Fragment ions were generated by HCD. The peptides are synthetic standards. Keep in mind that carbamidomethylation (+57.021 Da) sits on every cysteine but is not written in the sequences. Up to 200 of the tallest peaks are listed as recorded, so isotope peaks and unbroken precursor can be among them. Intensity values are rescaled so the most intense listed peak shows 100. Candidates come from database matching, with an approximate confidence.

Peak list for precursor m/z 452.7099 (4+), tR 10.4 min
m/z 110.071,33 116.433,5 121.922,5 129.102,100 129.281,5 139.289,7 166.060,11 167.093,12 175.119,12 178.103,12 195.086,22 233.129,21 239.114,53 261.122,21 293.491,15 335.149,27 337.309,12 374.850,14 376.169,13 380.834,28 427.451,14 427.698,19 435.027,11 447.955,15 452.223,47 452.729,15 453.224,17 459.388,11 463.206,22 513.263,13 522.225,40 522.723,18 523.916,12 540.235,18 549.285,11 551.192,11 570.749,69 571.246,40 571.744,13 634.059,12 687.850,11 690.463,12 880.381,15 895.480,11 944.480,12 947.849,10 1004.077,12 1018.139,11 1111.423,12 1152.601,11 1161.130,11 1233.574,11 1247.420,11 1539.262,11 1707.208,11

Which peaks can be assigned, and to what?
110.07 [H immonium] | 175.12 [y_1+] | 239.11 [b_2+] | 335.15 [y_2+] | 376.17 [y_5++] | 380.83 [y_8+++] | 427.45 [y_13++++] | 427.70 [y_13++++ 13C] | 463.21 [y_3+] | 522.23 [y_7++] | 522.72 [y_7++ 13C] | 523.92 [y_12+++] | 540.24 [b_5+] | 570.75 [y_8++] | 571.25 [y_8++ 13C] | 571.74 [y_8++ 13C2] | 880.38 [y_6+]

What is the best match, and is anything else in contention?
THTAEKPYECKQCR
Conf.: confident